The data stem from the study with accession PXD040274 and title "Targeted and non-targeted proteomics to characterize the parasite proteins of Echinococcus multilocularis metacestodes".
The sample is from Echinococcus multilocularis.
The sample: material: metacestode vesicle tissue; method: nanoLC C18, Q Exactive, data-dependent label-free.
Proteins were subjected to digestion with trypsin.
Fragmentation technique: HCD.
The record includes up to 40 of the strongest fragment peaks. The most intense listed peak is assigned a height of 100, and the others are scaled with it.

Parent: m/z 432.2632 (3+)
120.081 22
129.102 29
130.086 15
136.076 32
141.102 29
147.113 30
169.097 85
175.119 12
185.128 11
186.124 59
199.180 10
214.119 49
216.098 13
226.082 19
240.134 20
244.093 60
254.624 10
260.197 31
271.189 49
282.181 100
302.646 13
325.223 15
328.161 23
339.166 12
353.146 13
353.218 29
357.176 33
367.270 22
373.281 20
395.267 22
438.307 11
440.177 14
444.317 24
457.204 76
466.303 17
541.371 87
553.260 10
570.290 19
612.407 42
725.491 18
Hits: {"NVNEIIAPALIK": "99%"}
Elemental formula: C59H103N15O17; Precursor mass error: +1.6 ppm; Source protein: Enolase (EmuJ_000514200, A0A068Y6F2); Taxon: Echinococcus multilocularis; Order taken from the database: N1-V2
Fragment ions: y1+ = 147.113, y2+ = 260.197, y3+ = 373.281, y4+ = 444.317, y5+ = 541.371, y5++ = 271.189, y6+ = 612.407, y7+ = 725.491, b2+ = 214.119, b3+ = 328.161, b4+ = 457.204, b5+ = 570.290, y1-H2O+ = 129.102, y1-NH3+ = 130.086, b4-NH3+ = 440.177, b5-NH3+ = 553.260, a2+ = 186.124, internal AP-CO = 141.102, internal AP = 169.097, internal IA = 185.128, internal NE-CO = 216.098, internal NE-H2O = 226.082, internal APA = 240.134, internal NE = 244.093, internal IAP = 282.181, internal NEI-H2O = 339.166, internal IAPA = 353.218, internal NEI = 357.176, internal IIAP = 395.267